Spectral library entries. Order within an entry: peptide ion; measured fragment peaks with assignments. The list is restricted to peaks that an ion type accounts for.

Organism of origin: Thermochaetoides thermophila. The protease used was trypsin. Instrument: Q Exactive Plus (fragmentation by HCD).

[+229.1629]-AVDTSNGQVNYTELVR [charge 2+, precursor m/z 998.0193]
175.118, 445 y1+ | 230.170, 588 intact tag
257.160, 80 y2-NH3+ | 273.211, 264 a1+
301.206, 575 b1+ | 372.279, 153 a2+
387.270, 162 y3+ | 400.274, 325 b2+
515.301, 999 b3+ | 616.349, 199 b4+
703.379, 133 b5+ | 780.420, 87 y6+
817.426, 132 b6+ | 874.447, 100 b7+
877.440, 67 y7-NH3+ | 894.466, 172 y7+
974.509, 90 a8+ | 976.508, 247 y8-NH3+
989.014, 299 p-H2O++ | 989.509, 718 p-NH3++
993.536, 117 y8+ | 1002.504, 323 b8+
1101.570, 260 b9+ | 1178.613, 171 y10+
1215.613, 173 b10+ | 1292.650, 143 y11+
1379.687, 258 y12+ | 1480.734, 501 y13+
1595.764, 184 y14+ | 1694.818, 102 y15+
Confidence: confident, 99%

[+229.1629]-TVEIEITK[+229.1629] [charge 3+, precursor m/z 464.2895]
102.055, 99 E immonium | 197.128, 43 int. IT-H2O
215.138, 62 int. IT | 230.170, 99 intact tag
239.165, 32 y2++ | 243.133, 29 int. EI
331.217, 71 b1+ | 376.274, 414 y1+
402.290, 34 a2+ | 430.285, 206 b2+
459.311, 20 y2-H2O+ | 477.322, 920 y2+
531.332, 94 a3+ | 559.327, 999 b3+
572.395, 24 y3-H2O+ | 590.406, 348 y3+
644.417, 77 a4+ | 672.412, 421 b4+
701.439, 81 y4-H2O+ | 719.449, 106 y4+
773.458, 81 a5+ | 801.454, 565 b5+
Confidence: confident, 99%

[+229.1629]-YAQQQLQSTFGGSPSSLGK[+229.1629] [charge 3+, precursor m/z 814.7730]
101.070, 84 Q immonium | 120.080, 127 F immonium
230.169, 183 intact tag | 242.150, 103 int. QL
257.123, 58 int. QQ | 376.274, 125 y1+
393.232, 75 b1+ | 409.252, 198 y6++
433.296, 533 y2+ | 464.270, 195 b2+
546.381, 176 y3+ | 592.327, 359 b3+
633.411, 211 y4+ | 720.385, 297 b4+
720.446, 193 y5+ | 817.496, 999 y6+
848.445, 640 b5+ | 904.530, 125 y7+
961.532, 604 b6+ | 1000.556, 56 y9-H2O+
1018.570, 458 y9+ | 1089.585, 323 b7+
1165.639, 193 y10+ | 1176.622, 90 b8+
1259.654, 80 b9-H2O+ | 1266.682, 54 y11+
1277.662, 75 b9+ | 1353.722, 65 y12+
Confidence: confident, 99%

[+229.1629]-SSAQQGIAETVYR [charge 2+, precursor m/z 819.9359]
175.118, 668 y1+ | 230.170, 919 intact tag
289.206, 199 a1+ | 317.201, 401 b1+
321.155, 388 y2-NH3+ | 404.233, 359 b2+
475.270, 399 b3+ | 538.297, 574 y4+
603.328, 515 b4+ | 731.387, 357 b5+
738.377, 323 y6+ | 788.409, 800 b6+
810.928, 543 p-H2O++ | 811.426, 999 p-NH3++
873.500, 190 a7+ | 901.492, 583 b7+
908.483, 510 y8+ | 972.529, 354 b8+
1036.538, 346 y9+ | 1101.570, 390 b9+
1164.597, 309 y10+ | 1202.618, 235 b10+
1235.637, 301 y11+ | 1322.667, 394 y12+
Confidence: confident, 99%